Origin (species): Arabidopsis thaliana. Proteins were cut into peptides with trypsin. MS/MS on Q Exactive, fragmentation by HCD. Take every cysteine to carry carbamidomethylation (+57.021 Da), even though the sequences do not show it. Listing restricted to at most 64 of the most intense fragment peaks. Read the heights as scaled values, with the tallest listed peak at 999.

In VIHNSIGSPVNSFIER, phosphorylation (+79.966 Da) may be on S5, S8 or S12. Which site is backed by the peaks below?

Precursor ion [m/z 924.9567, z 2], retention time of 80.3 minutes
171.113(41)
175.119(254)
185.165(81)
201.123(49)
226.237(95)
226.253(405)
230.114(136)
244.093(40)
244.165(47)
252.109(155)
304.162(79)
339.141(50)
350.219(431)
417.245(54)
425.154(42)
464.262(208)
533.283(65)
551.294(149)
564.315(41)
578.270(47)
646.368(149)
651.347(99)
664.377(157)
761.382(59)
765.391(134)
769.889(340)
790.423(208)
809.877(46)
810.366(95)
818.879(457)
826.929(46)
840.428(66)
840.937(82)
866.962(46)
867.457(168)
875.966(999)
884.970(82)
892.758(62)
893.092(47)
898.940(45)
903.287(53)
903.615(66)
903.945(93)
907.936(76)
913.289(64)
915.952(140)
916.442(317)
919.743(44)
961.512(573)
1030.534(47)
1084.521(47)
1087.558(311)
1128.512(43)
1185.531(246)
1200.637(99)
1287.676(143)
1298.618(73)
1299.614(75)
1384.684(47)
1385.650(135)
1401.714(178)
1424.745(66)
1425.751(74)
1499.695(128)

The site is S8: VIHNSIGS[Phospho]PVNSFIER. The assignment to S8 agrees with b5+ at 551.294, b6+ at 664.377 and y10+ at 1185.531, while the assignment to S5 does not. The fragment evidence, y5+ at 651.347, y6+ at 765.391 and y8+ at 961.512, agrees with S8 but not with S12.

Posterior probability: 99%
Fragment assignments: internal IG (171.113), y1+ (175.119), a2+ (185.165), internal SI (201.123), internal HN (252.109), y2+ (304.162), internal HNS (339.141), b3+ (350.219), y3+ (417.245), b4+ (464.262), b5-H2O+ (533.283), b5+ (551.294), y4+ (564.315), b6-H2O+ (646.368), y5+ (651.347), b6+ (664.377), y6+ (765.391), y14-H3PO4++ (769.889), b8-H3PO4+ (790.423), y14-H2O++ (809.877), y14-NH3++ (810.366), y14++ (818.879), precursor-H3PO4++ (875.966), precursor-H2O++ (915.952), precursor-NH3++ (916.442), y8+ (961.512), y9-H3PO4+ (1030.534), b10+ (1084.521), y10-H3PO4+ (1087.558), y9+ (1128.512), y10+ (1185.531), y11-H3PO4+ (1200.637), y12-H3PO4+ (1287.676), y11+ (1298.618), y11+ iso1 (1299.614), y12+ (1385.650), y13-H3PO4+ (1401.714), y13+ (1499.695)